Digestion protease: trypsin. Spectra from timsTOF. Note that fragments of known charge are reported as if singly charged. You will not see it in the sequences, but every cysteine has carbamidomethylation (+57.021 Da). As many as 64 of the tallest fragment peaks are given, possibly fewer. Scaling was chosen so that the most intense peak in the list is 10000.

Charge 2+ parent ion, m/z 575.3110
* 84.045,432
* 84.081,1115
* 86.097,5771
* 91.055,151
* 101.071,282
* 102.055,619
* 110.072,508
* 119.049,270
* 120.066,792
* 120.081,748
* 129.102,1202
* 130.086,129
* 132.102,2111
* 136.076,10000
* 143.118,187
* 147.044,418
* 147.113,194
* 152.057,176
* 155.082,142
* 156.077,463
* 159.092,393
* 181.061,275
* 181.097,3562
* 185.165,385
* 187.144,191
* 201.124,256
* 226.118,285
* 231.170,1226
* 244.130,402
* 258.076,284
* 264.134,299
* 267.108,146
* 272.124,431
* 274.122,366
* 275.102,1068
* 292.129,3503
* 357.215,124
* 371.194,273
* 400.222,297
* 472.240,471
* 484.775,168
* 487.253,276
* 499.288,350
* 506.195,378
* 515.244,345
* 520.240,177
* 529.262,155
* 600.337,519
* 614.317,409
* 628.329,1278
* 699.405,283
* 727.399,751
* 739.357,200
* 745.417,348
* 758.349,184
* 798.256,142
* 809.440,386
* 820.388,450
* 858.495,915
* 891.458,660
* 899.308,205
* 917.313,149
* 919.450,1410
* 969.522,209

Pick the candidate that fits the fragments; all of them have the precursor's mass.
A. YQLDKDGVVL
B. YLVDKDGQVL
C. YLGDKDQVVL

YQLDKDGVVL, choice A. The b and y ion matches total 8 for A, 3 for B and 4 for C.

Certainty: 0.99
Peak annotations:
132.102  y1
231.170  y2
745.417  y7
858.495  y8
292.129  b2
520.240  b4
820.388  b7
919.450  b8
727.399  y7-H2O
969.522  y9-NH3
484.775  y9-H2O++
274.122  b2-H2O
275.102  b2-NH3
264.134  a2
891.458  a8
244.130  int. DK
272.124  int. DGV
357.215  int. LDK
371.194  int. DGVV
400.222  int. KDGV
472.240  int. LDKD
84.045  immonium Q-NH3
84.081  immonium K-NH3
86.097  immonium L/I
101.071  immonium Q
136.076  immonium Y